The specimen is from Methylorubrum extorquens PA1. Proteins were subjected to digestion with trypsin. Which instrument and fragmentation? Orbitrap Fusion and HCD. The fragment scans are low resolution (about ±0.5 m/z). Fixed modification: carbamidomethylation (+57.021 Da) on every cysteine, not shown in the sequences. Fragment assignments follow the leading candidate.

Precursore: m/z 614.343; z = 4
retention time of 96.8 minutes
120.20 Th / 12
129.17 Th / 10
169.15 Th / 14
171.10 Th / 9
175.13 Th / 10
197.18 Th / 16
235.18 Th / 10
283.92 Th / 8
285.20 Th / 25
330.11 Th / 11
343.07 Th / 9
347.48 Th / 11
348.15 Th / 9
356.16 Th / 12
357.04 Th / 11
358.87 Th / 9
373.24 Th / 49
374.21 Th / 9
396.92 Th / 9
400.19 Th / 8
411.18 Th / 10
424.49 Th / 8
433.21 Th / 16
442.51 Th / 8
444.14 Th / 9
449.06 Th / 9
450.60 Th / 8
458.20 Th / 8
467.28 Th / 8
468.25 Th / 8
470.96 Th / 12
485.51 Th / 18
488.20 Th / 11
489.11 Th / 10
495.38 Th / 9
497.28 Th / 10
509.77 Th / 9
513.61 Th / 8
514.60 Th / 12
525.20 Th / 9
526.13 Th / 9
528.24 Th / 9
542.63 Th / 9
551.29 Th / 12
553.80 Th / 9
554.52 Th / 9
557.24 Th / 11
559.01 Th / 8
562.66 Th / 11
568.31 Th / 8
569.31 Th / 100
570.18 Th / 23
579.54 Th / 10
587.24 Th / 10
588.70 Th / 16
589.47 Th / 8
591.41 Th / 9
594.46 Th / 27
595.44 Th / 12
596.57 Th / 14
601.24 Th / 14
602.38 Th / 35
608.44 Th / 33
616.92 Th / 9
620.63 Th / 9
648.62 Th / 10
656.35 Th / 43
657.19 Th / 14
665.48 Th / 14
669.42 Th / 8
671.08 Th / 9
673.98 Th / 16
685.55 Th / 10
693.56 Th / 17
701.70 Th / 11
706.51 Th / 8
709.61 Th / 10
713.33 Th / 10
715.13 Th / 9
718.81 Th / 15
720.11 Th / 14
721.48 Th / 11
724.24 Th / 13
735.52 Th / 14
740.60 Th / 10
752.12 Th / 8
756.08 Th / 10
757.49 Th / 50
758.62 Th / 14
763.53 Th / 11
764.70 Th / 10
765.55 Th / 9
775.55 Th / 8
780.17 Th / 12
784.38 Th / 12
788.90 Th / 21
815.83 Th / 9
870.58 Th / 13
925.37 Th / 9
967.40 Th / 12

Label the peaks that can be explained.
171.10 b2
175.13 y1
373.24 y3
374.21 y3 iso1
424.49 b9-H2O(2+)
495.38 b5
569.31 y5
570.18 y5 iso1
594.46 b6
595.44 b6 iso1
656.35 y6
657.19 y6 iso1
693.56 b7
757.49 y7
758.62 y7 iso1
870.58 y8

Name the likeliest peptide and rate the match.
LGKPVVVATQMLESMITSPVPTR
Posterior probability: 99%
Close rivals: none

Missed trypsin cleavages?
No.

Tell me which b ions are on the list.
b2, b5, b6 and b7.